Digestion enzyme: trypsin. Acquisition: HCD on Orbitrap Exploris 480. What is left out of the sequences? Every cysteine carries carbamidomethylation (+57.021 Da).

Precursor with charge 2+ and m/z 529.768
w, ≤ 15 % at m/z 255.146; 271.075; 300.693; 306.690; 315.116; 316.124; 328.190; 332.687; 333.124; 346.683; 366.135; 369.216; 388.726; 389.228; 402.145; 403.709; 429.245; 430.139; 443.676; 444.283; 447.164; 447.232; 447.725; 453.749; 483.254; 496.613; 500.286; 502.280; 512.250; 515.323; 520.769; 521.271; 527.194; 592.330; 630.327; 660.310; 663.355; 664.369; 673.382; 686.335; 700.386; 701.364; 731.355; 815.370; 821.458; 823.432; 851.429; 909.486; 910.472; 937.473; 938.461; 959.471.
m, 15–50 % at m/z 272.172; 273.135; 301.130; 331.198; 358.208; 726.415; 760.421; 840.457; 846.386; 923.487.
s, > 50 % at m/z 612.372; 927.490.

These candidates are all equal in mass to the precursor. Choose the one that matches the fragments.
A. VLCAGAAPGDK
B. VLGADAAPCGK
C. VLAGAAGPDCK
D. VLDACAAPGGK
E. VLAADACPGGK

Choice D (VLDACAAPGGK). Matched b and y ions: 3 for A, 2 for B, 2 for C, 8 for D and 3 for E.

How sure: confident, 99%
Ion assignments: y9 (846.386), y4 (358.208), y8 (731.355), y7 (660.310), b3 (328.190), y5 (429.245), y6 (500.286), y6-17 (483.254), precursor-18^2 (520.769), y10 (959.471)